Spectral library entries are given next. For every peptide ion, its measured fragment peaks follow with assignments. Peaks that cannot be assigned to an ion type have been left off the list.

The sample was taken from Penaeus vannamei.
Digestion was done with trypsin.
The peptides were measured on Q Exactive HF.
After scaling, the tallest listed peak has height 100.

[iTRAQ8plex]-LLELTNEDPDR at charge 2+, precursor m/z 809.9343
[
175.119/45 (y1)
185.091/3 (internal DP-CO)
213.086/2 (internal DP)
273.119/3 (y2-NH3)
305.209/9 (cleaved tag)
369.186/3 (y3-H2O)
370.169/8 (y3-NH3)
387.197/100 (y3)
390.299/6 (a1)
418.293/38 (b1)
485.200/2 (y4-NH3)
502.226/4 (y4)
503.379/3 (a2)
531.380/11 (b2)
632.429/2 (a3)
660.417/14 (b3)
773.506/6 (b4)
846.353/4 (y7)
874.551/3 (b5)
959.428/5 (y8)
1088.481/5 (y9)
1201.565/15 (y10)
1215.623/2 (b8-NH3)
1232.657/10 (b8)
]
Probability: 0.99